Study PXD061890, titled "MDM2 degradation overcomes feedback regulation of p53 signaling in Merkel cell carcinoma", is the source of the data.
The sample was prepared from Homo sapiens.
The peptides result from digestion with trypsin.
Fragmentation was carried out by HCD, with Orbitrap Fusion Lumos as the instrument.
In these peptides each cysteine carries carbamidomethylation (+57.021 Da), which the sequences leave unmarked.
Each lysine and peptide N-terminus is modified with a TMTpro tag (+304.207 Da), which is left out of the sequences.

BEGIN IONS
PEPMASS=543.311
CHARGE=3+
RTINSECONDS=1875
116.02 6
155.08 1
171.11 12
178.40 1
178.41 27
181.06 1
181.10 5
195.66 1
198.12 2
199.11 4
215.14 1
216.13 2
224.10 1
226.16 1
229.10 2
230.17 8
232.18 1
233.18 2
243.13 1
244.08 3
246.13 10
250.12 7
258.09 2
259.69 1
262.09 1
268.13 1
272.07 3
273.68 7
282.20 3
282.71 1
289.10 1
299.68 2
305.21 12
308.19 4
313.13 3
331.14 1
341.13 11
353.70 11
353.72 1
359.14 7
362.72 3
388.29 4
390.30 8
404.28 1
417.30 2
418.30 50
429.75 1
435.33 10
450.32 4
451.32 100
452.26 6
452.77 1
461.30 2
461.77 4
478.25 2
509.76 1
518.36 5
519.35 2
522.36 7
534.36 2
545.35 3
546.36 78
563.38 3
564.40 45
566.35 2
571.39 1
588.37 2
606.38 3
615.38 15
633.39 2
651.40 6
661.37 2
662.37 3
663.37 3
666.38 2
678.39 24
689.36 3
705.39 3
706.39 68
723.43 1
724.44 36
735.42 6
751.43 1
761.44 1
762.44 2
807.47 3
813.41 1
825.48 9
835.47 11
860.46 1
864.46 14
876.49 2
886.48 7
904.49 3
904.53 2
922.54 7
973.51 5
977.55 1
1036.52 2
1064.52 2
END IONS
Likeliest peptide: LQCPTCIK - 99%
Matched intensity: 67%
Backbone bonds with an ion: 7 of 7
Precursor neutral mass: 1626.911 Da
Stretches of unproven order: none
Fragment ions: PT-CO internal 171.11, PT-H2O internal 181.10, PT internal 199.11, y1^2 226.16, TC-H2O internal 244.08, CP internal 258.09, TC internal 262.09, y2^2 282.71, QC internal 289.10, whole tag 305.21, CPT-H2O internal 341.13, CPT internal 359.14, y3^2 362.72, a1 390.30, b1 418.30, y1 451.32, y5-H2O^2 452.77, y5^2 461.77, a2 518.36, b2 546.36, y2 564.40, a3 678.39, b3-NH3 689.36, b3 706.39, y3 724.44, y4-H2O 807.47, y4 825.48, a5 876.49, b5-H2O 886.48, b5 904.49, y5-H2O 904.53, y5 922.54, a6 1036.52, b6 1064.52